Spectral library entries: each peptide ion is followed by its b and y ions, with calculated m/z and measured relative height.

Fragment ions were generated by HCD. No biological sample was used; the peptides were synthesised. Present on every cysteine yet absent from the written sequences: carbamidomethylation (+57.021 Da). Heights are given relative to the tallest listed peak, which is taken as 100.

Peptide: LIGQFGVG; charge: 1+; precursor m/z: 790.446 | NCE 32
(175.108 19) y2
(227.175 100) b2
(232.129 5) y3
(284.197 22) b3
(379.198 46) y4
(412.255 49) b4
(507.256 8) y5
(559.324 29) b5
(564.278 10) y6
(616.345 12) b6
(677.362 3) y7
(715.414 13) b7

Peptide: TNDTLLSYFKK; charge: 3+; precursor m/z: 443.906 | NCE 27
(147.113 11) y1
(216.098 21) b2
(275.208 15) y2
(293.173 6) y4^2+
(331.125 16) b3
(336.689 18) y5^2+
(393.231 14) y6^2+
(422.276 26) y3
(432.173 13) b4
(449.773 14) y7^2+
(500.297 16) y8^2+
(545.257 14) b5
(557.811 40) y9^2+
(585.340 25) y4
(614.832 31) y10^2+
(658.341 2) b6
(672.372 100) y5
(785.456 49) y6
(898.540 16) y7
(999.587 7) y8
(1114.614 1) y9

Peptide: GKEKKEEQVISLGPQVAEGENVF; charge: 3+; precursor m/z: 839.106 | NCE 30
(166.086 60) y1
(186.124 40) b2
(265.155 34) y2
(315.166 6) b3
(443.261 5) b4
(479.254 14) b8^2+
(528.788 59) b9^2+
(585.330 77) b10^2+
(628.846 41) b11^2+
(685.388 51) b12^2+
(700.399 6) b6
(713.899 66) b13^2+
(762.425 16) b14^2+
(765.341 8) y7
(826.454 100) b15^2+
(829.441 9) b7
(875.989 100) b16^2+
(911.507 61) b17^2+
(957.500 17) b8
(976.028 50) b18^2+
(1004.539 27) b19^2+
(1056.568 26) b9
(1069.060 47) b20^2+
(1126.082 90) b21^2+
(1146.543 7) y11
(1169.652 39) b10
(1175.616 15) b22^2+
(1256.684 12) b11
(1369.769 26) b12
(1426.790 14) b13

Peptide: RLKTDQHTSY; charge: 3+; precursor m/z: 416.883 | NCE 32
(182.081 85) y1
(250.171 9) b4^2+
(269.113 32) y2
(270.192 19) b2
(307.685 8) b5^2+
(398.287 26) b3
(440.243 100) b7^2+
(490.767 14) b8^2+
(534.283 12) b9^2+
(614.362 28) b5
(742.421 21) b6
(879.480 6) b7

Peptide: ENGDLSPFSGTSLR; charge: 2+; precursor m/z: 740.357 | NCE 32
(175.119 3) y1
(244.093 2) b2
(375.235 3) y3
(416.141 4) b4
(432.732 4) y8^2+
(476.248 2) y9^2+
(529.225 1) b5
(533.304 6) y5
(616.257 2) b6
(620.336 11) y6
(767.405 6) y7
(864.457 100) y8
(951.489 48) y9
(1064.573 13) y10
(1179.600 4) y11
(1236.622 8) y12

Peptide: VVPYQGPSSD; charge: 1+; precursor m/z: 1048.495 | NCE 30
(199.144 2) b2
(296.197 3) b3
(405.162 22) y4
(462.183 30) y5
(590.242 24) y6
(644.340 5) b6
(753.305 5) y7
(850.358 100) y8
(949.426 4) y9

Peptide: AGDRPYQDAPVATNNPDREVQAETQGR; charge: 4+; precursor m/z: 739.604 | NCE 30
(175.119 3) y1
(244.093 4) b3
(360.199 3) y3
(394.688 9) b7^2+
(395.196 3) y7^2+
(400.194 4) b4
(452.201 32) b8^2+
(461.247 10) y4
(487.720 33) b9^2+
(536.246 18) b10^2+
(572.275 4) y15^3+
(585.781 9) b11^2+
(587.302 8) y10^2+
(590.289 9) y5
(621.299 3) b12^2+
(644.816 1) y11^2+
(660.310 13) b6
(661.326 62) y6
(671.823 4) b13^2+
(693.342 43) y12^2+
(750.363 22) y13^2+
(788.369 6) b7
(789.385 22) y7
(807.385 28) y14^2+
(857.909 49) y15^2+
(888.453 1) y8
(893.427 86) y16^2+
(903.396 41) b8
(942.962 30) y17^2+
(969.956 1) b18^2+
(974.433 76) b9
(991.488 100) y18^2+
(1027.006 3) y19^2+
(1034.478 9) b19^2+
(1084.012 3) b20^2+
(1084.520 12) y20^2+
(1170.554 4) b11
(1241.591 1) b12